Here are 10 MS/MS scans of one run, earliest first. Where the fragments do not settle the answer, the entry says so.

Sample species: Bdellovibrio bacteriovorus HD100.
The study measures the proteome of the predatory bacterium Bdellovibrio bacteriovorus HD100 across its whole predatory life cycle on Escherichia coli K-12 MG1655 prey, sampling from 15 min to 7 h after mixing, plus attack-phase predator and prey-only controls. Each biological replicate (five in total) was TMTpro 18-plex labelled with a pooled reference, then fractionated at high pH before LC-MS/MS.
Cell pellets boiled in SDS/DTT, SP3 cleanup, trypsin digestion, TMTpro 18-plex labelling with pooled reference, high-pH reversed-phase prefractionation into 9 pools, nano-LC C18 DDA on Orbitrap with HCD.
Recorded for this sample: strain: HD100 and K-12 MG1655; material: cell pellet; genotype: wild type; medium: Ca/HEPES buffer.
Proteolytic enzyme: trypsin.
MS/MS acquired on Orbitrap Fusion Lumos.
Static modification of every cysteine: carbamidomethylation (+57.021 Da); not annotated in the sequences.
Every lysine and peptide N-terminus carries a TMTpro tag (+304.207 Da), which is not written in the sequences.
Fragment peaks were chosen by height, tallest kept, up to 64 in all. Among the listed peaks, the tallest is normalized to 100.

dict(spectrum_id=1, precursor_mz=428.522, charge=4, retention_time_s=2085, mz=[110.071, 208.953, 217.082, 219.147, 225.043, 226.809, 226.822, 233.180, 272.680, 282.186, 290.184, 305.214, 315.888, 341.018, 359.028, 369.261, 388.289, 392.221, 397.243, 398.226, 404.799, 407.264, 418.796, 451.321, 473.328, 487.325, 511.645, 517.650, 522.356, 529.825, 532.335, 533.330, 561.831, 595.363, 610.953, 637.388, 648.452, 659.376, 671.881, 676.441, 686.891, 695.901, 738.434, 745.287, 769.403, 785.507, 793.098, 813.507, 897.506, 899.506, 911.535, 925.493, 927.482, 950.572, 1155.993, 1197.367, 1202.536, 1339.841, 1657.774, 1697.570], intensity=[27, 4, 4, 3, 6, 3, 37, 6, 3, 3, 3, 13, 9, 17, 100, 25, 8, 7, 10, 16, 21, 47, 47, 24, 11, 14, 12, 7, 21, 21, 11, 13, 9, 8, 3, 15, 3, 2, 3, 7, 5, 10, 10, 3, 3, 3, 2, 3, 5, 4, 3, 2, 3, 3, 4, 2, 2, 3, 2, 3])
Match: KVHTDAK
Confidence: 0.99
Fragment ions: 110.071 is imm H | 305.214 is whole tag | 369.261 is b1 2+ | 397.243 is b5 3+ | 418.796 is b2 2+ | 451.321 is y1 | 487.325 is b3 2+ | 522.356 is y2 | 595.363 is b5 2+ | 637.388 is y3 | 738.434 is y4

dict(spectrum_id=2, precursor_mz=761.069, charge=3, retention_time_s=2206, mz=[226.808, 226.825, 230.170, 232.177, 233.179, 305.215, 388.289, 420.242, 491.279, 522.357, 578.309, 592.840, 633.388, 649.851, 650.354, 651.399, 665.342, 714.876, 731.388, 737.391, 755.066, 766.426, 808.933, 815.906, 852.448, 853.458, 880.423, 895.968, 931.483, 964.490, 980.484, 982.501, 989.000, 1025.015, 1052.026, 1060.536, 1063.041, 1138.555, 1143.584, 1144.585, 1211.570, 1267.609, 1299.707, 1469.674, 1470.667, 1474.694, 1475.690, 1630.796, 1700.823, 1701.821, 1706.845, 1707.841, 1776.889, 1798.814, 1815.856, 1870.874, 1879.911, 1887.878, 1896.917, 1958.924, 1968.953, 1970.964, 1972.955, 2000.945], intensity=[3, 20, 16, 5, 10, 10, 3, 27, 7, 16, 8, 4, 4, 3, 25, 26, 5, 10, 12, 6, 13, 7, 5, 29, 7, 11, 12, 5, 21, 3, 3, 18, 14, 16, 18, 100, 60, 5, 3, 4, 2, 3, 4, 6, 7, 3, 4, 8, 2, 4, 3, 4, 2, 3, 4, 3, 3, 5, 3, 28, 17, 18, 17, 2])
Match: DASSSKDESDEKA
Confidence: 0.99
Fragment ions: 305.215 is whole tag | 420.242 is b1 | 491.279 is b2 | 522.357 is y2 | 578.309 is b3 | 592.840 is b6 2+ | 633.388 is y3-H2O | 650.354 is b7 2+ | 651.399 is y3 | 665.342 is b4 | 714.876 is b8 2+ | 755.066 is precursor-H2O 3+ | 766.426 is y4 | 808.933 is y9 2+ | 815.906 is b10 2+ | 852.448 is y10 2+ | 853.458 is y5 | 880.423 is b11 2+ | 895.968 is y11 2+ | 931.483 is y12 2+ | 964.490 is y6-H2O | 982.501 is y6 | 1299.707 is b7 | 1630.796 is b10

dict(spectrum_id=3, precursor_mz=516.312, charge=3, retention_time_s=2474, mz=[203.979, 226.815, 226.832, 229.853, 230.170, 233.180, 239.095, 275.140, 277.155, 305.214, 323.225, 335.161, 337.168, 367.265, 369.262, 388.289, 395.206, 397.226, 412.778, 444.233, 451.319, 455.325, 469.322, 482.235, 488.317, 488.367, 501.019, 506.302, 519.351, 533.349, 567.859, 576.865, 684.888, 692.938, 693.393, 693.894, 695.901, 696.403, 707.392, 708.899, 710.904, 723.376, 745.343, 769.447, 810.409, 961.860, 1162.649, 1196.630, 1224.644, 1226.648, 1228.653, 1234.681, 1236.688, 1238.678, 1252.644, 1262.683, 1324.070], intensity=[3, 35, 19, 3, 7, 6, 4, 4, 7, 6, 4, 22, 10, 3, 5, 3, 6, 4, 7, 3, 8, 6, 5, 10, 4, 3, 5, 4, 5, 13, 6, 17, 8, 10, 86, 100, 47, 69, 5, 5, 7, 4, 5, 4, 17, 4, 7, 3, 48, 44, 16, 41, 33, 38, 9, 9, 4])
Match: KSLQSYGR
Confidence: 0.90
Fragment ions: 305.214 is whole tag | 369.262 is b1 2+ | 395.206 is y3 | 412.778 is b2 2+ | 469.322 is b3 2+ | 482.235 is y4 | 533.349 is b4 2+ | 567.859 is b5-H2O 2+ | 576.865 is b5 2+ | 723.376 is y6 | 810.409 is y7

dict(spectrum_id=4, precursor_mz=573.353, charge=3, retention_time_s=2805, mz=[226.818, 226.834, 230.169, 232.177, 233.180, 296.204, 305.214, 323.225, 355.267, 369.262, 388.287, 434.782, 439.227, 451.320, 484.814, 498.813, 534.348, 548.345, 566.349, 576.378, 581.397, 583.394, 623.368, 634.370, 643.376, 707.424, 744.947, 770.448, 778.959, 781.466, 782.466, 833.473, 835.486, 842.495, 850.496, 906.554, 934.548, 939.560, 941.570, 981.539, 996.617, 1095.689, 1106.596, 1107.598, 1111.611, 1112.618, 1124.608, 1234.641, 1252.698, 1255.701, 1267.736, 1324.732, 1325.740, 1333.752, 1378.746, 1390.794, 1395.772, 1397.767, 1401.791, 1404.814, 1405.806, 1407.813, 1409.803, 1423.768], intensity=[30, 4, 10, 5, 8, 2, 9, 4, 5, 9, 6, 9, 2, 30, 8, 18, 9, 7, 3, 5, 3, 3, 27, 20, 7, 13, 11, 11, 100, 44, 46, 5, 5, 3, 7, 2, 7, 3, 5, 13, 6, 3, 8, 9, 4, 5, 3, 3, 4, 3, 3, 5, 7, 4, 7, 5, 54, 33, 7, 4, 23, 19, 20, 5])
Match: KMQVGDK
Confidence: 0.99
Fragment ions: 305.214 is whole tag | 369.262 is b1 2+ | 434.782 is b2 2+ | 451.320 is y1 | 498.813 is b3 2+ | 548.345 is b4 2+ | 566.349 is y2 | 623.368 is y3 | 634.370 is b6 2+ | 833.473 is y5-NH3 | 850.496 is y5 | 981.539 is y6 | 996.617 is b3 | 1095.689 is b4 | 1267.736 is b6

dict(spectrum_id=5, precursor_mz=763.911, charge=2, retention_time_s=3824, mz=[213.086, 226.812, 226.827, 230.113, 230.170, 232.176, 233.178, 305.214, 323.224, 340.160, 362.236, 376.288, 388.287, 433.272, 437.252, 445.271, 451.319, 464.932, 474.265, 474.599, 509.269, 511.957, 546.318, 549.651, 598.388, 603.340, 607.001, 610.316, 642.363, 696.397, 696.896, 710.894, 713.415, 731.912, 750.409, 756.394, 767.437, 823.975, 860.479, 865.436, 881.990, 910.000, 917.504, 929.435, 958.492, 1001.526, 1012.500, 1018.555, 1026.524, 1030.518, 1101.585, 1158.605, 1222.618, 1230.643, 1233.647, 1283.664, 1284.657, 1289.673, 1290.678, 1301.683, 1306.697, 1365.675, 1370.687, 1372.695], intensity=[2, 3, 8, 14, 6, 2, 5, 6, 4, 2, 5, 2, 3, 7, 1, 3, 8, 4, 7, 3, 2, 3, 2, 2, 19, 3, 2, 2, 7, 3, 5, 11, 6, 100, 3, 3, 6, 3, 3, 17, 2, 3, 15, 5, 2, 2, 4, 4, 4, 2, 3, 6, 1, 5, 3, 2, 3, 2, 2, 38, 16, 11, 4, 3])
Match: GM(+15.99)TGFDFK
Confidence: 0.99
Fragment ions: 305.214 is whole tag | 362.236 is b1 | 445.271 is b2-CH4SO | 451.319 is y1 | 509.269 is b2 | 546.318 is b3-CH4SO | 598.388 is y2 | 603.340 is b4-CH4SO | 610.316 is b3 | 713.415 is y3 | 731.912 is precursor-CH4SO 2+ | 750.409 is b5-CH4SO | 860.479 is y4 | 865.436 is b6-CH4SO | 917.504 is y5 | 929.435 is b6 | 1001.526 is y6-NH3 | 1012.500 is b7-CH4SO | 1018.555 is y6 | 1101.585 is y7-CH4SO

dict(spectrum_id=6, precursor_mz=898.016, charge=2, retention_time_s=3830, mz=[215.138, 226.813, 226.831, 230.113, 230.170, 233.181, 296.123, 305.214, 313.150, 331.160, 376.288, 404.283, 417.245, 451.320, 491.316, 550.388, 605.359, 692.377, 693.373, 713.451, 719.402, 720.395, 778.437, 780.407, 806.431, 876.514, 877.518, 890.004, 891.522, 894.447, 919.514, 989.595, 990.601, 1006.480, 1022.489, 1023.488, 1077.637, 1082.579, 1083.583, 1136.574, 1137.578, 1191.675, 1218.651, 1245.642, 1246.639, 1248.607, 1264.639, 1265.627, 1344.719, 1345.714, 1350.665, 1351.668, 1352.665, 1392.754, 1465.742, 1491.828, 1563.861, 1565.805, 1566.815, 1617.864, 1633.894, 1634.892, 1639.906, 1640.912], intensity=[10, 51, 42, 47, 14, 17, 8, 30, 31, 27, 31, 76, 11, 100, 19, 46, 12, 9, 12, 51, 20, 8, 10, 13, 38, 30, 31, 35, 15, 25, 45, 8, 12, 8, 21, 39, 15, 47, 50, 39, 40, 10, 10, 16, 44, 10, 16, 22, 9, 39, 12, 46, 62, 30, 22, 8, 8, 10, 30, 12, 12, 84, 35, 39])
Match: VSNNSLYYVK
Confidence: 0.99
Fragment ions: 305.214 is whole tag | 376.288 is a1 | 404.283 is b1 | 451.320 is y1 | 491.316 is b2 | 550.388 is y2 | 605.359 is b3 | 713.451 is y3 | 719.402 is b4 | 778.437 is a5 | 806.431 is b5 | 876.514 is y4 | 877.518 is y4 isotope | 891.522 is a6 | 919.514 is b6 | 989.595 is y5 | 1082.579 is b7 | 1083.583 is b7 isotope | 1245.642 is b8 | 1344.719 is b9

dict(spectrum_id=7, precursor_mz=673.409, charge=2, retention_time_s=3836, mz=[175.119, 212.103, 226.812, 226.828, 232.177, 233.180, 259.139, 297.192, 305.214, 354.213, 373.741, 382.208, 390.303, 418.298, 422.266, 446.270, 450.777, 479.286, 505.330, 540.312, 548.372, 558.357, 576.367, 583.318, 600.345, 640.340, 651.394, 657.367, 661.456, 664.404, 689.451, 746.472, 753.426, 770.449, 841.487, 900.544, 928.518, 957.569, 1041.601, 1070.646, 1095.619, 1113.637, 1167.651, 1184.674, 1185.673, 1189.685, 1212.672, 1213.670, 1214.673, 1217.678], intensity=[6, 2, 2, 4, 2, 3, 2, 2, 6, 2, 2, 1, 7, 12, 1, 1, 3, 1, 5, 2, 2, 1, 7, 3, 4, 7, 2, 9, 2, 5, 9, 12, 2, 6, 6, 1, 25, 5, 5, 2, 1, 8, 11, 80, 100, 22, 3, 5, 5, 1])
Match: LSALGPGGLTR
Confidence: 0.50
Alternatives: ISALGPGGLTR [0.50]
These differ only by I and L, which have the same mass.
Fragment ions, assuming the first: 175.119 is y1 | 212.103 is internal GPG | 259.139 is y2-NH3 | 305.214 is whole tag | 390.303 is a1 | 418.298 is b1 | 446.270 is y4 | 505.330 is b2 | 548.372 is a3 | 558.357 is b3-H2O | 576.367 is b3 | 583.318 is y6-NH3 | 600.345 is y6 | 640.340 is y7-NH3 | 657.367 is y7 | 661.456 is a4 | 664.404 is precursor-H2O 2+ | 689.451 is b4 | 746.472 is b5 | 753.426 is y8-NH3 | 770.449 is y8 | 841.487 is y9 | 900.544 is b7 | 928.518 is y10 | 957.569 is b8 | 1070.646 is b9

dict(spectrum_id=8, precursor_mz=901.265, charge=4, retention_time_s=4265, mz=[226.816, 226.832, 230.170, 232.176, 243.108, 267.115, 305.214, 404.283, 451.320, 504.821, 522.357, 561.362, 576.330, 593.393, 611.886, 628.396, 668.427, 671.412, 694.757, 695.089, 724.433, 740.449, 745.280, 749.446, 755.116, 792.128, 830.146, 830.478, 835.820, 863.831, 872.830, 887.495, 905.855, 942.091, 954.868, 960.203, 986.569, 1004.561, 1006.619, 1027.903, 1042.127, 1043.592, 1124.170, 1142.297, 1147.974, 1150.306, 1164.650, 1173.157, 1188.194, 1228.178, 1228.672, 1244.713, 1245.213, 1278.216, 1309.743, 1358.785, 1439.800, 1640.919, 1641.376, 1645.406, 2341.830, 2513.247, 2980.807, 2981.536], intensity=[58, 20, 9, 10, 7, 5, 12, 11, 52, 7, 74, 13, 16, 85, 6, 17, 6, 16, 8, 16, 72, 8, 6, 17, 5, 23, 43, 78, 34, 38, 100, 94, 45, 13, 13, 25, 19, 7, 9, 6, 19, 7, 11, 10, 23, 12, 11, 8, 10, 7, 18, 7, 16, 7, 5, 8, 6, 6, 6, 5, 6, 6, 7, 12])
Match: VGDKITLKDEAYQNQVYMAAK
Confidence: 0.99
Fragment ions: 243.108 is internal QN | 305.214 is whole tag | 404.283 is b1 | 451.320 is y1 | 504.821 is b4 2+ | 522.357 is y2 | 561.362 is b5 2+ | 576.330 is b3 | 593.393 is y3 | 611.886 is b6 2+ | 628.396 is b9 3+ | 668.427 is b7 2+ | 671.412 is b10 3+ | 695.089 is b11 3+ | 724.433 is y4 | 749.446 is b12 3+ | 792.128 is b13 3+ | 830.146 is b14 3+ | 830.478 is b14 3+ isotope | 872.830 is b15 3+ | 887.495 is y5 | 905.855 is b16 3+ | 942.091 is b9 2+ | 960.203 is b17 3+ | 986.569 is y6 | 1006.619 is b10 2+ | 1042.127 is b11 2+ | 1228.672 is y8 | 1244.713 is b14 2+ | 1245.213 is b14 2+ isotope | 1439.800 is b17 2+

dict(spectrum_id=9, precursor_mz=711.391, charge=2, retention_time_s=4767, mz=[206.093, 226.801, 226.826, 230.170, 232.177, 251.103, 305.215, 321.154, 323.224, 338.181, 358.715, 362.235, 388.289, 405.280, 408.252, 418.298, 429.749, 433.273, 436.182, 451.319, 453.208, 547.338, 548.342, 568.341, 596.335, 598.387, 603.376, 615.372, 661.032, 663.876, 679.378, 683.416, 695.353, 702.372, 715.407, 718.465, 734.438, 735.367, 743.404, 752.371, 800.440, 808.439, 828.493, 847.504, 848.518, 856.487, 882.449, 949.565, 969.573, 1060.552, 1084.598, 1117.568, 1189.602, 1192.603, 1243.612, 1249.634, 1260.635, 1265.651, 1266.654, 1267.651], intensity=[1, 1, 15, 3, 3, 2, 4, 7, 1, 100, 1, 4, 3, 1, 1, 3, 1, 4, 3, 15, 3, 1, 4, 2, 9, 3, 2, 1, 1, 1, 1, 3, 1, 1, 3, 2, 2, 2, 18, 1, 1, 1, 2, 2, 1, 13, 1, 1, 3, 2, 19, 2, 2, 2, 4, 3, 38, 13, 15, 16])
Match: GAYFLIDYR
Confidence: 0.99
Fragment ions: 305.215 is whole tag | 321.154 is y2-NH3 | 338.181 is y2 | 362.235 is b1 | 405.280 is a2 | 433.273 is b2 | 436.182 is y3-NH3 | 453.208 is y3 | 568.341 is a3 | 596.335 is b3 | 679.378 is y5 | 715.407 is a4 | 743.404 is b4 | 808.439 is y6-H2O | 828.493 is a5 | 856.487 is b5 | 969.573 is b6 | 1060.552 is y8 | 1084.598 is b7

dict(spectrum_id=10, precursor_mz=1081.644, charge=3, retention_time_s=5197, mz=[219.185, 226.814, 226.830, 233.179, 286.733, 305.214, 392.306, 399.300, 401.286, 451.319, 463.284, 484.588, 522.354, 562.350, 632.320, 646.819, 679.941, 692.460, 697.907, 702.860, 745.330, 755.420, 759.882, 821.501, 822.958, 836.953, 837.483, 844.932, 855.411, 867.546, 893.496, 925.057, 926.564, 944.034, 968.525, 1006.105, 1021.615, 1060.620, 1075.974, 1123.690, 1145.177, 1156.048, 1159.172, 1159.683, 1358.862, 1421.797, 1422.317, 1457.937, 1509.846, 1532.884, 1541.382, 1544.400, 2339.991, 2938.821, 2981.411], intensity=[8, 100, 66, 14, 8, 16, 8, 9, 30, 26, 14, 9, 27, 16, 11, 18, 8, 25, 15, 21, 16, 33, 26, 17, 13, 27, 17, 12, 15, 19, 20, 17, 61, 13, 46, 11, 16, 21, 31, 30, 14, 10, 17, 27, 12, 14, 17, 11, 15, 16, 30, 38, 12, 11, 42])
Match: SALKDGVDDYIVKPVTLDLLR
Confidence: 0.90
Fragment ions: 305.214 is whole tag | 401.286 is y3 | 463.284 is b2 | 562.350 is b5 2+ | 679.941 is y9 2+ | 697.907 is b8 2+ | 755.420 is b9 2+ | 836.953 is b10 2+ | 867.546 is y12 2+ | 893.496 is b11 2+ | 925.057 is y13 2+ | 926.564 is y8 | 1060.620 is y16 2+ | 1075.974 is precursor-NH3 3+ | 1123.690 is b5 | 1159.172 is b13 2+ | 1159.683 is b13 2+ isotope | 1358.862 is y9 | 1421.797 is b18 2+ | 1457.937 is y10 | 1509.846 is b9